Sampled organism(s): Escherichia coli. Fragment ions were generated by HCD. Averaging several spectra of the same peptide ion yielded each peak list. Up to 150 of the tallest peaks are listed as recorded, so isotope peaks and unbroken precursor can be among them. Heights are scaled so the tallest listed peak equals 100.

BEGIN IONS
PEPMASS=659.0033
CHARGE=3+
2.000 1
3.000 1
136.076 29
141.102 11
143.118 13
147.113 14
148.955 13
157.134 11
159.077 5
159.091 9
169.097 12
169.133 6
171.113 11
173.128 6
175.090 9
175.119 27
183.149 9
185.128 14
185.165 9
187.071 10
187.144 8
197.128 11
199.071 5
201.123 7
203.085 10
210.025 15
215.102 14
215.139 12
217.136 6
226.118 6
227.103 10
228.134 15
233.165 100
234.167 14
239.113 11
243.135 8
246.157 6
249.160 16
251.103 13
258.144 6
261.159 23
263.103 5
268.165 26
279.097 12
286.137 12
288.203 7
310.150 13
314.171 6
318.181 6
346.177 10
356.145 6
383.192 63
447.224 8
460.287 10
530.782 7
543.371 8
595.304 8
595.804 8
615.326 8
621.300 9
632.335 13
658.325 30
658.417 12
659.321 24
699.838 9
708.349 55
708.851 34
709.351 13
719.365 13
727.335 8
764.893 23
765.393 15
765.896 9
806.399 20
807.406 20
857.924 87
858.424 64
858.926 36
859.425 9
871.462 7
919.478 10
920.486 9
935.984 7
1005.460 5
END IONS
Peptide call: FIGELPEEC[+57.0215]VEEVRLR, very strong, 99%
Modified residues: carbamidomethylation on C9
Bond coverage: 9 of 15
Source protein: DNA helicase II (uvrD, P03018)
Protein positions: 632-647
Protein's organism: Escherichia coli
Order not fixed by the main ion series: F1-I2, P6-E7, C9-E12, V13-R14
Annotation: 175.12 y1 | 288.20 y2 | 543.37 y4 | 530.78 y8^2 | 595.30 y9^2 | 708.35 y11^2 | 764.89 y12^2 | 857.92 y14^2 | 261.16 b2 | 318.18 b3 | 447.22 b4 | 699.84 y11-NH3^2 | 233.17 a2 | 356.15 int(PEE) | 234.17 a2 13C | 595.80 y9^2 13C | 708.85 y11^2 13C | 709.35 y11^2 13C2 | 765.39 y12^2 13C | 765.90 y12^2 13C2 | 858.42 y14^2 13C | 858.93 y14^2 13C2 | 859.43 y14^2 13C3